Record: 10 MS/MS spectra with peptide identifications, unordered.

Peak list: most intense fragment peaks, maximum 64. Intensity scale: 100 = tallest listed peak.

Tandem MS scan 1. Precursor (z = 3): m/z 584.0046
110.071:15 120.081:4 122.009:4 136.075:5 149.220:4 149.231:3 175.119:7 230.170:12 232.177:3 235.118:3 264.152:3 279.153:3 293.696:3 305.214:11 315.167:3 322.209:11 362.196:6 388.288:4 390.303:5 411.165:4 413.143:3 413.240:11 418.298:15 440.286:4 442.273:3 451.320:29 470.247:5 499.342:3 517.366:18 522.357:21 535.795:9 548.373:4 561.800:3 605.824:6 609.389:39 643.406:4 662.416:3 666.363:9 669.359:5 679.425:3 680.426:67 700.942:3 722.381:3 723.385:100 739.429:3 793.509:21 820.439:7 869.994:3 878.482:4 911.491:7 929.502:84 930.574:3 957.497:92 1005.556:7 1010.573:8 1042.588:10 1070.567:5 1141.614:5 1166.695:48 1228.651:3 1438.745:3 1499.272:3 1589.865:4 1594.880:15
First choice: [+304.2071]-LVC[+45.9877]GPHIASAK[+304.2071]
ID confidence: 90%
Organism: Mus musculus; Measured neutral mass: 1748.992 Da
Assigned peaks: 110.07 -> imm(H), 235.12 -> int. PH, 305.21 -> cleaved tag, 390.30 -> a1, 418.30 -> b1, 451.32 -> y1, 470.25 -> b6-H2O++, 517.37 -> b2, 522.36 -> y2, 535.80 -> b7++, 605.82 -> b9-H2O++, 609.39 -> y3, 662.42 -> y4-H2O, 666.36 -> b3, 680.43 -> y4, 723.39 -> b4, 793.51 -> y5, 820.44 -> b5, 929.50 -> a6, 930.57 -> y6, 957.50 -> b6, 1141.61 -> b8, 1228.65 -> b9

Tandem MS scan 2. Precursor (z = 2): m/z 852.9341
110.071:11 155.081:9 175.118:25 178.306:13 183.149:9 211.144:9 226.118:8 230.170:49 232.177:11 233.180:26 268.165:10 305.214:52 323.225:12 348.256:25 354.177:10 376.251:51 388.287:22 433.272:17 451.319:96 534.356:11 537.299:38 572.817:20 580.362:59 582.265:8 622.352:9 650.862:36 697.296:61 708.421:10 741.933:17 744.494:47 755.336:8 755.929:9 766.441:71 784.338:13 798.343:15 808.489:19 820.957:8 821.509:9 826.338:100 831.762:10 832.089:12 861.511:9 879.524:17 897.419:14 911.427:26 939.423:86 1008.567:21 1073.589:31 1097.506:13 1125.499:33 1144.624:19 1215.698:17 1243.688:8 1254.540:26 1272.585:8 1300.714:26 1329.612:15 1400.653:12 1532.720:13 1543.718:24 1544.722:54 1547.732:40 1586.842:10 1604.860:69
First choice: [+304.2071]-AGC[+45.9877]DEIWEK[+304.2071]
ID confidence: 90%
Measured neutral mass: 1703.854 Da
Assigned peaks: 305.21 -> cleaved tag, 348.26 -> a1, 376.25 -> b1, 433.27 -> b2, 451.32 -> y1, 580.36 -> y2, 582.27 -> b3, 697.30 -> b4, 766.44 -> y3, 798.34 -> a5, 826.34 -> b5, 861.51 -> y4-H2O, 879.52 -> y4, 911.43 -> a6, 939.42 -> b6, 1008.57 -> y5, 1097.51 -> a7, 1125.50 -> b7, 1254.54 -> b8, 1272.59 -> y7, 1329.61 -> y8

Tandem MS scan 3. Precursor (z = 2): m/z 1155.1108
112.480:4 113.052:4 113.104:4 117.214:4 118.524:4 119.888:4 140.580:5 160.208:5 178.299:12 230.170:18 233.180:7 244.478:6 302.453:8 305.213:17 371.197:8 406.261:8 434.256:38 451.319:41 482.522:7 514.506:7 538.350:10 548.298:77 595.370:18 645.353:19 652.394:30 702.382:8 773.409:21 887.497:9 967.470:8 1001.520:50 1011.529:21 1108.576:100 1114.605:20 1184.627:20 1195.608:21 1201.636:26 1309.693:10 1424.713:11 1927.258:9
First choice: [+304.2071]-ENPQLDISPPC[+45.9877]LGGSK[+304.2071]
ID confidence: 90%
Organism: Mus musculus; Measured neutral mass: 2308.207 Da
Assigned peaks: 305.21 -> cleaved tag, 406.26 -> a1, 434.26 -> b1, 451.32 -> y1, 538.35 -> y2, 548.30 -> b2, 595.37 -> y3, 645.35 -> b3, 652.39 -> y4, 773.41 -> b4, 1001.52 -> b6, 1011.53 -> y7, 1108.58 -> y8, 1114.61 -> b7, 1195.61 -> y9, 1201.64 -> b8

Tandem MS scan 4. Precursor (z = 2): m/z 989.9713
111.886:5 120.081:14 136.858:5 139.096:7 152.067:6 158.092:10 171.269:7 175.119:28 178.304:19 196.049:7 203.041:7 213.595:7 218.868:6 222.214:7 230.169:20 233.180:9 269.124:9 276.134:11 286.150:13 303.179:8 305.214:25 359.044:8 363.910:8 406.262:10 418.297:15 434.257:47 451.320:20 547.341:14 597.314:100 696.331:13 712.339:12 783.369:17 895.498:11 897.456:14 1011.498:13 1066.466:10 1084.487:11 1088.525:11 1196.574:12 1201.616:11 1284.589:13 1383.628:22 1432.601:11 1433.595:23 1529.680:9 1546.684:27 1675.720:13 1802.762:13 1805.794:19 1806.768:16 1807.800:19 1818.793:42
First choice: [+304.2071]-ELC[+45.9877]SLNQEDFFQR
ID confidence: 90%
Organism: Mus musculus; Measured neutral mass: 1977.928 Da
Assigned peaks: 120.08 -> imm(F), 158.09 -> y1-NH3, 175.12 -> y1, 276.13 -> int. FQ, 286.15 -> y2-NH3, 303.18 -> y2, 305.21 -> cleaved tag, 406.26 -> a1, 434.26 -> b1, 547.34 -> b2, 597.31 -> y4, 696.33 -> b3, 712.34 -> y5, 783.37 -> b4, 1066.47 -> y8-NH3, 1196.57 -> y9, 1432.60 -> y11, 1529.68 -> b10

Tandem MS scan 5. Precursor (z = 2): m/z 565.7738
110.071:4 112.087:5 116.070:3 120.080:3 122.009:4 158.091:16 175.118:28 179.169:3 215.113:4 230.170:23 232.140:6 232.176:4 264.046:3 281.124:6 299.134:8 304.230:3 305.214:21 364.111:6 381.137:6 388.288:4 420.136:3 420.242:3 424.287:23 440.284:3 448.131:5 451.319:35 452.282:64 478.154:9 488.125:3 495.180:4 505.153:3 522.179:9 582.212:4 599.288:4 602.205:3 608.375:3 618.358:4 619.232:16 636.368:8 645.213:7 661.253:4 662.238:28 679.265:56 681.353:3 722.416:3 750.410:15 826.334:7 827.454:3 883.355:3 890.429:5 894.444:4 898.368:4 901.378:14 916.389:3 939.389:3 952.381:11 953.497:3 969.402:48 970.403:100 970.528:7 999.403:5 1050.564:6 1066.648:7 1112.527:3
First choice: [+304.2071]-FPSNC[+45.9877]GR
ID confidence: 90%
Organism: Mus musculus; Measured neutral mass: 1129.533 Da
Assigned peaks: 112.09 -> imm(R-NH3), 120.08 -> imm(F), 158.09 -> y1-NH3, 175.12 -> y1, 215.11 -> y2-NH3, 232.14 -> y2, 264.05 -> int. NC[+45.9877], 281.12 -> int. PSN-H2O, 299.13 -> int. PSN, 305.21 -> cleaved tag, 364.11 -> y3-NH3, 381.14 -> y3, 424.29 -> a1, 448.13 -> int. PSNC[+45.9877], 452.28 -> b1, 478.15 -> y4-NH3, 495.18 -> y4, 505.15 -> int. PSNC[+45.9877]G, 582.21 -> y5, 608.38 -> a3, 618.36 -> b3-H2O, 636.37 -> b3, 661.25 -> y6-H2O, 662.24 -> y6-NH3, 679.27 -> y6, 722.42 -> a4, 750.41 -> b4

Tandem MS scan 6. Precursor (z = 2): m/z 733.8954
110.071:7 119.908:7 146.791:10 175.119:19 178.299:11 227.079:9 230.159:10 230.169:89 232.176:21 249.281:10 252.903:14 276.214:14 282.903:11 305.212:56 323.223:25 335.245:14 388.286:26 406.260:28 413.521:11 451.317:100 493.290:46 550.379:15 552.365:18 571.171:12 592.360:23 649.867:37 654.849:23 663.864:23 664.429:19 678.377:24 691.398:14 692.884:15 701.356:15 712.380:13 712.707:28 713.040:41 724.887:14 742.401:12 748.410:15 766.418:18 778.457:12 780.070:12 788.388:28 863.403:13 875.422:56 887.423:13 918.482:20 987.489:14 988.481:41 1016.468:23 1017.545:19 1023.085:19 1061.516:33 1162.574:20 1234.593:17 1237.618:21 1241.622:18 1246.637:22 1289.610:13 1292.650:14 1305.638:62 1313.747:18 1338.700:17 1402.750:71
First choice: [+304.2071]-TSVSSC[+45.9877]TK[+304.2071]
ID confidence: 90%
Organism: Mus musculus; Measured neutral mass: 1465.776 Da
Assigned peaks: 305.21 -> cleaved tag, 406.26 -> b1, 451.32 -> y1, 493.29 -> b2, 552.37 -> y2, 592.36 -> b3, 701.36 -> y3, 724.89 -> parent-H2O++, 748.41 -> b5-H2O, 766.42 -> b5, 788.39 -> y4, 875.42 -> y5, 1016.47 -> b7, 1061.52 -> y7

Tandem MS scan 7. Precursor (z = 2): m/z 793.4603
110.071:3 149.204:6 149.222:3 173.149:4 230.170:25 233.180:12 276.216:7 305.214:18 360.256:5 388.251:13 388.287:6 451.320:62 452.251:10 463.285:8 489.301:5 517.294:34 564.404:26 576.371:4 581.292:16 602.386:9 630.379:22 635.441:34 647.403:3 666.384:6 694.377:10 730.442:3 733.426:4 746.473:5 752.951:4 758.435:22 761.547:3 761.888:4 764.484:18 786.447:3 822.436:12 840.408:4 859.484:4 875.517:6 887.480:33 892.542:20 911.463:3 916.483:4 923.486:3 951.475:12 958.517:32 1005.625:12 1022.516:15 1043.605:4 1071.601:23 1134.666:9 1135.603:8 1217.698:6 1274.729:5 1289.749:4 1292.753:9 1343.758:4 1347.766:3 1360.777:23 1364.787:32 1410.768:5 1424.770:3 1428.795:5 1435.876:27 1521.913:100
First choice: (tmtpro)-M(ox)EIQEAIK(tmtpro)
ID confidence: 99%
Modifications: a TMTpro tag on the N-terminus, oxidation on M1 and a TMTpro tag on K8; Calculated mass: 1584.9042 Da; Precursor mass error: +1.1 ppm; Organism: Mus musculus; Measured neutral mass: 1584.906 Da
Assigned peaks: 305.21 -> cleaved tag, 451.32 -> y1, 452.25 -> b1, 517.29 -> b2-CH4SO, 564.40 -> y2, 581.29 -> b2, 630.38 -> b3-CH4SO, 635.44 -> y3, 666.38 -> a3, 694.38 -> b3, 746.47 -> y4-H2O, 758.44 -> b4-CH4SO, 764.48 -> y4, 822.44 -> b4, 875.52 -> y5-NH3, 887.48 -> b5-CH4SO, 892.54 -> y5, 923.49 -> a5, 951.48 -> b5, 958.52 -> b6-CH4SO, 1005.63 -> y6, 1022.52 -> b6, 1071.60 -> b7-CH4SO, 1134.67 -> y7, 1135.60 -> b7

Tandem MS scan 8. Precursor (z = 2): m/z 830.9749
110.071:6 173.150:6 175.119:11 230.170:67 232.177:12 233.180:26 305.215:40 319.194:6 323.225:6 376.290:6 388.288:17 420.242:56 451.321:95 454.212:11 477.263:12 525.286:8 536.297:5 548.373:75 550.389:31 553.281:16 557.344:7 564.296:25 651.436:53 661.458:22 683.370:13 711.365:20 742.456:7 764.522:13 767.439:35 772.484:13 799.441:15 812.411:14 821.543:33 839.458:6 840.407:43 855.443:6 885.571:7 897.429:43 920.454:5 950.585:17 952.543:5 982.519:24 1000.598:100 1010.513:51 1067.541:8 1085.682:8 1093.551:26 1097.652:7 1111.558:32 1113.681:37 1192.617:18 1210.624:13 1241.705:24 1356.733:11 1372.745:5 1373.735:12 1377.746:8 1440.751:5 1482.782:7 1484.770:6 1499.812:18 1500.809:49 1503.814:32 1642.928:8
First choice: (tmtpro)-DGSFEGLTVK(tmtpro)
ID confidence: 99%
Modifications: a TMTpro tag on the N-terminus and a TMTpro tag on K10; Calculated mass: 1659.9329 Da; Precursor mass error: +1.4 ppm; Measured neutral mass: 1659.935 Da
Assigned peaks: 305.22 -> cleaved tag, 420.24 -> b1, 451.32 -> y1, 477.26 -> b2, 536.30 -> a3, 550.39 -> y2, 564.30 -> b3, 651.44 -> y3, 683.37 -> a4, 711.37 -> b4, 764.52 -> y4, 812.41 -> a5, 821.54 -> y5, 840.41 -> b5, 897.43 -> b6, 950.59 -> y6, 982.52 -> a7, 1010.51 -> b7, 1093.55 -> b8-H2O, 1097.65 -> y7, 1111.56 -> b8, 1192.62 -> b9-H2O, 1210.62 -> b9, 1241.71 -> y9

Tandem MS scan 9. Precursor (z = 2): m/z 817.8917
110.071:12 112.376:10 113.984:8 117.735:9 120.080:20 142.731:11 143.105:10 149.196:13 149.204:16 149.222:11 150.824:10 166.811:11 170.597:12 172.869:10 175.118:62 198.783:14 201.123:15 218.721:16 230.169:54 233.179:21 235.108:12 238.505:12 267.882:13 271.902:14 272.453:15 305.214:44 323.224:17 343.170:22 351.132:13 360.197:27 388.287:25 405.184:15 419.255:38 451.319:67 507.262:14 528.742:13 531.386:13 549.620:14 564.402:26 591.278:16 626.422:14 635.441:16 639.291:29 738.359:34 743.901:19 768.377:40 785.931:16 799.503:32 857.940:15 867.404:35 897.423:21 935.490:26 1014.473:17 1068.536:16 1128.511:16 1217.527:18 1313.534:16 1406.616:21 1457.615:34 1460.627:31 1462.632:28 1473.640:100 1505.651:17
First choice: [+304.2071]-NC[+45.9877]AVEFNFGQR
ID confidence: 90%
Organism: Mus musculus; Measured neutral mass: 1633.769 Da
Assigned peaks: 120.08 -> imm(F), 175.12 -> y1, 305.21 -> cleaved tag, 343.17 -> y3-NH3, 360.20 -> y3, 419.26 -> b1, 507.26 -> y4, 639.29 -> b3, 738.36 -> b4, 768.38 -> y6, 867.40 -> b5, 897.42 -> y7, 1014.47 -> b6, 1128.51 -> b7

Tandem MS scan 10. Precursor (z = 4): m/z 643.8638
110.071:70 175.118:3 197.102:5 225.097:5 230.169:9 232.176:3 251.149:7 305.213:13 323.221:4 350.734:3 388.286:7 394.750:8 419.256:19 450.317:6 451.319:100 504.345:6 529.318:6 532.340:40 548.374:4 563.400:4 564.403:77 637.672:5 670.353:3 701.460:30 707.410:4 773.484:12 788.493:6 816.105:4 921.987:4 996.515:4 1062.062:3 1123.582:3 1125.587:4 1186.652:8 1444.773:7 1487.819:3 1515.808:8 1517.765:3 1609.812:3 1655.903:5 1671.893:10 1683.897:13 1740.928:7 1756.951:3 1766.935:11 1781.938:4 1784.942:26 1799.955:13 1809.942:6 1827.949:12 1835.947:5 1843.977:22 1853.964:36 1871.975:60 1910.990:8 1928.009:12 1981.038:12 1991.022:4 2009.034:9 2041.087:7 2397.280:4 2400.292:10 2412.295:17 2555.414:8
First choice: (tmtpro)-NLLQQEEERAPATSHLK(tmtpro)
ID confidence: 99%
Modifications: a TMTpro tag on the N-terminus and a TMTpro tag on K17; Calculated mass: 2571.4266 Da; Precursor mass error: -0.2 ppm; Organism: Mus musculus; Measured neutral mass: 2571.426 Da
Assigned peaks: 110.07 -> imm(H), 197.10 -> int. SH-CO, 225.10 -> int. SH, 251.15 -> int. HL, 305.21 -> cleaved tag, 394.75 -> y4++, 419.26 -> b1, 451.32 -> y1, 504.35 -> a2, 529.32 -> y7++, 532.34 -> b2, 564.40 -> y2, 670.35 -> b15+++, 701.46 -> y3, 707.41 -> y10++, 773.48 -> b4, 788.49 -> y4, 996.52 -> b15-NH3++, 1444.77 -> b9, 1487.82 -> a10, 1515.81 -> b10, 1655.90 -> a12, 1671.89 -> y12, 1683.90 -> b12, 1756.95 -> a13, 1766.94 -> b13-H2O, 1781.94 -> y13-H2O, 1784.94 -> b13, 1799.96 -> y13, 1843.98 -> a14, 1853.96 -> b14-H2O, 1871.98 -> b14, 1910.99 -> y14-NH3, 1928.01 -> y14, 1981.04 -> a15, 1991.02 -> b15-H2O, 2009.03 -> b15, 2041.09 -> y15

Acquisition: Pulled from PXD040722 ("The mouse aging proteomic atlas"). The biological material was derived from Mus musculus. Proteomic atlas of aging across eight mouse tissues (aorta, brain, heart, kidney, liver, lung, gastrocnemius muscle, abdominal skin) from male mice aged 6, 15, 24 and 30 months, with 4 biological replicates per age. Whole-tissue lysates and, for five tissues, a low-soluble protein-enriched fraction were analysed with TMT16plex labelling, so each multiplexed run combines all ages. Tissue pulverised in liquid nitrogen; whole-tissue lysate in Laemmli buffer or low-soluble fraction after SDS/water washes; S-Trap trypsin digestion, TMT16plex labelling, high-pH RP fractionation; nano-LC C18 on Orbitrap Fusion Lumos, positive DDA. For digestion, trypsin was used. MS/MS acquired on Orbitrap Fusion Lumos.